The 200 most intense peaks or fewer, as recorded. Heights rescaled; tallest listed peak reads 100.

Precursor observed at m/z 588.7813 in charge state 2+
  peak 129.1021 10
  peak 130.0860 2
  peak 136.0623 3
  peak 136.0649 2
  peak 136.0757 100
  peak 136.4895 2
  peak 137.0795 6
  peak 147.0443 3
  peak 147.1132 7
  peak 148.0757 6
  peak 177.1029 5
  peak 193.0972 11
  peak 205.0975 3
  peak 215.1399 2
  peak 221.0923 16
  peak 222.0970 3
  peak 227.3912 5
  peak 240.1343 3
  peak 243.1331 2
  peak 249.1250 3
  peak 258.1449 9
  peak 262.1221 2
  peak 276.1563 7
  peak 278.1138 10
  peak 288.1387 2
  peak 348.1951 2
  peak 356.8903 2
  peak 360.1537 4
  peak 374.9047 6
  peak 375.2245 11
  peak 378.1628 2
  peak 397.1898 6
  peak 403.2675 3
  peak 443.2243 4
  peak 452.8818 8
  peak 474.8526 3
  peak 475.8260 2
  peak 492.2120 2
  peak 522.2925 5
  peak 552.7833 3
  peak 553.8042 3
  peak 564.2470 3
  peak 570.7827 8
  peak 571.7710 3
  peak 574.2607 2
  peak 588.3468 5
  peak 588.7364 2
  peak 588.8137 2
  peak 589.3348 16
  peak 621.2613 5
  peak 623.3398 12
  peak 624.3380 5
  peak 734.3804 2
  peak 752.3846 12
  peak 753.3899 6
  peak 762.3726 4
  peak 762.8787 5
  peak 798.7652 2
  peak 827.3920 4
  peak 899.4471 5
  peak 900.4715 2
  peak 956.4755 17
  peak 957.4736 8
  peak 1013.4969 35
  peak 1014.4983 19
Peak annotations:
  147.1132 y1
  276.1563 y2
  375.2245 y3
  522.2925 y4
  623.3398 y5
  752.3846 y6
  899.4471 y7
  956.4755 y8
  1013.4969 y9
  221.0923 b2
  278.1138 b3
  129.1021 y1-18
  130.0860 y1-17
  258.1449 y2-18
  734.3804 y6-18
  193.0972 a2
  177.1029 int(GF-28)
  205.0975 int(GF)
  249.1250 int(TF)
  348.1951 int(TFV)
  136.0757 imm. Y
  137.0795 imm. Y isotope
  222.0970 b2 isotope
  624.3380 y5 isotope
  753.3899 y6 isotope
  957.4736 y8 isotope
  1014.4983 y9 isotope
Leading candidate: YGGFETFVEK
Confidence in the match: 99%
Could also be: nothing close
Modifications: none
Formula: C56H77N11O17
Precursor error: -1.6 ppm
Matched intensity: 70%
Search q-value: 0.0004
Taxon: Streptococcus pneumoniae

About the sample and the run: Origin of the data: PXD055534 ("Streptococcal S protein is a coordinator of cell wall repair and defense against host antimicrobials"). The sample originates from Streptococcus pneumoniae D39. The study examines how the conserved streptococcal S protein (Ess) coordinates cell wall repair and modification in Streptococcus pneumoniae. Proteins interacting with the S protein were identified by GFP-Trap pull-down of a GFP-Ess fusion strain compared with a strain expressing GFP alone as a negative control, followed by LC-MS/MS. Conditions of this sample: strain: D39; material: cell lysate; medium: C+Y medium; time: exponential phase (OD600 0.2); extract: GFP-Trap pull-down. The proteins underwent trypsin digestion. Spectra were acquired on Orbitrap Exploris 480.